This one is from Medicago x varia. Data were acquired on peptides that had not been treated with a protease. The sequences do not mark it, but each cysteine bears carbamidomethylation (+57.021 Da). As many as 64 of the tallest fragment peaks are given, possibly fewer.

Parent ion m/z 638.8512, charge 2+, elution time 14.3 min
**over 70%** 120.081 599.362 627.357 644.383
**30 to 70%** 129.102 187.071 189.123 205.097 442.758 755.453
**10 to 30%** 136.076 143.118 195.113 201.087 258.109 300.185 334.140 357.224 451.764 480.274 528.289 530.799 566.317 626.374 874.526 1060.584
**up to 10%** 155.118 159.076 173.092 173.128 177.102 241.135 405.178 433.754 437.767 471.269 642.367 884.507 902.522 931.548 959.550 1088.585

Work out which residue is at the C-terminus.
V (valine).

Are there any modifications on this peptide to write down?
Nope.

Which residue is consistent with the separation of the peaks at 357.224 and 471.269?
For a gap of 114.045, the match is asparagine (N), with residue mass 114.043.

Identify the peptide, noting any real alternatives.
LSRNGVKFGEAV - 99%

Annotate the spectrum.
imm(F) 120.08 | internal-GE-CO 159.08 | internal-EA-CO 173.09 | a2 173.13 | internal-FG-CO 177.10 | internal-GE 187.07 | y2 189.12 | internal-EA 201.09 | internal-FG 205.10 | internal-GEA 258.11 | internal-FGE 334.14 | b3 357.22 | internal-FGEA 405.18 | b8-H2O++ 442.76 | b8++ 451.76 | b4 471.27 | b9++ 480.27 | b5 528.29 | a6 599.36 | b6 627.36 | b7 755.45 | a8 874.53 | b8-H2O 884.51 | b8 902.52 | a9 931.55 | b9 959.55 | a10 1060.58 | b10 1088.59